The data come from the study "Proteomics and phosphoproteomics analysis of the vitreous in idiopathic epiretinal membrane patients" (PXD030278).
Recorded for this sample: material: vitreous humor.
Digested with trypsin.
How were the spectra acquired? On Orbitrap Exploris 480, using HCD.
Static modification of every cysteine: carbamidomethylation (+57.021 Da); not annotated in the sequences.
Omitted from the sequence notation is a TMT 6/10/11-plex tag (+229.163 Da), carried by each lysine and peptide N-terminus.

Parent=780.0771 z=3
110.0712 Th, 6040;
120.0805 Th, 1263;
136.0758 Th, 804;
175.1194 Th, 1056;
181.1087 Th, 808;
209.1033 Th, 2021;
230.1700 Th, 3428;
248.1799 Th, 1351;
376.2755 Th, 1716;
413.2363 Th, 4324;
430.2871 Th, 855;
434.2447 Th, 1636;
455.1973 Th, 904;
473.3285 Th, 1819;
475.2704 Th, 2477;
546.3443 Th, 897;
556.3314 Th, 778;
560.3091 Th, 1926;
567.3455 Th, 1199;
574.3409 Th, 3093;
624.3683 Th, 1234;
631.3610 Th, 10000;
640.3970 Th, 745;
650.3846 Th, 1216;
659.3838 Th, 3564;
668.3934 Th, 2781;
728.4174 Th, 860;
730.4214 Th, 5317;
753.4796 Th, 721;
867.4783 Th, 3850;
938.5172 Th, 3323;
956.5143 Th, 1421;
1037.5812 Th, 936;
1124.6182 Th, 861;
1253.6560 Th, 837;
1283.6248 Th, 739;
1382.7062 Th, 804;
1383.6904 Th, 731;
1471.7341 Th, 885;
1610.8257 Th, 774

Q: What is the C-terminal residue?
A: R = arginine.

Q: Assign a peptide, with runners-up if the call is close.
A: SASVGPPMEESVAHAVAAVGSR
Confidence: fairly high

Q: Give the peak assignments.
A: imm H 110.0712, y1 175.1194, internal AH-CO 181.1087, internal AH 209.1033, tag ion 230.1700, y9++ 434.2447, internal PPME 455.1973, b3 475.2704, a4 546.3443, b4-H2O 556.3314, y6 560.3091, b4 574.3409, b5 631.3610, y7 659.3838, b6 728.4174, y8 730.4214, y9 867.4783, y10 938.5172, b8 956.5143, y11 1037.5812, y12 1124.6182, y13 1253.6560, b11-H2O 1283.6248, y14 1382.7062, b13 1471.7341

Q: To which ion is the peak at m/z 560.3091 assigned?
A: The signal at m/z 560.3091 is annotated y6: the last 6 residues (AAVGSR), charge 1+.

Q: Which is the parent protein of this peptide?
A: Multiple epidermal growth factor-like domains protein 8 (MEGF8, Q7Z7M0), residues 1831 to 1852.

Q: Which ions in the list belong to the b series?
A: b3, b4, b5, b6, b8 and b13.